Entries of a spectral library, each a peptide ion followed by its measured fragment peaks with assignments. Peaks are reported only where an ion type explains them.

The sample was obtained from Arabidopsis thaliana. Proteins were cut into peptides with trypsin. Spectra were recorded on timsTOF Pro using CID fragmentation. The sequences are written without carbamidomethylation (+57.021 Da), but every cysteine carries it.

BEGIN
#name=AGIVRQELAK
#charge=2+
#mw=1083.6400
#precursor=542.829
MZ,abundance,assignment
218.153,1,y2
331.237,3,y3
363.718,3,y6-H2O²⁺
497.327,7,b5
513.285,2,int VRQE
726.437,8,y6-H2O
727.413,3,y6-NH3
744.447,4,y6
754.431,38,b7
826.490,3,y7-NH3
839.525,9,a8
843.516,12,y7
867.516,16,b8
938.555,18,b9
956.599,3,y8
1013.624,7,y9
1084.661,100,prec
END
Certainty: 99%

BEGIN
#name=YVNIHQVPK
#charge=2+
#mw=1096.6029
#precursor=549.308
MZ,abundance,assignment
235.145,33,a2
244.166,28,y2
263.137,8,b2
343.241,11,y3
377.189,26,b3
418.243,15,y7²⁺
454.271,11,y4-NH3
490.277,14,b4
493.259,78,int NIHQ
540.806,13,prec-NH3²⁺
608.365,64,y5
627.338,14,b5
755.390,63,b6
835.487,100,y7
837.449,10,b7-NH3
854.461,18,b7
934.559,12,y8
END
Certainty: 99%

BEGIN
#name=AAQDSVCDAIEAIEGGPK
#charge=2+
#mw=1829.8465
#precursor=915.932
MZ,abundance,assignment
271.143,6,b3
301.196,3,y3
315.136,4,int AQD
358.213,8,y4
386.175,12,b4
402.167,4,int AQDS
455.198,7,b5-H2O
473.205,10,b5
487.255,22,y5
544.282,5,a6
554.265,23,b6-H2O
572.278,15,b6
600.344,13,y6
671.380,17,y7
714.295,4,b7-H2O
732.310,5,b7
800.428,33,y8
844.907,6,y16²⁺
918.382,8,b9
984.545,10,y10
1031.471,9,b10
1099.588,20,y11
1231.553,2,b12
1259.607,21,y12
1358.664,6,y13
1670.803,7,y16-H2O
1830.874,100,prec
END
Certainty: 99%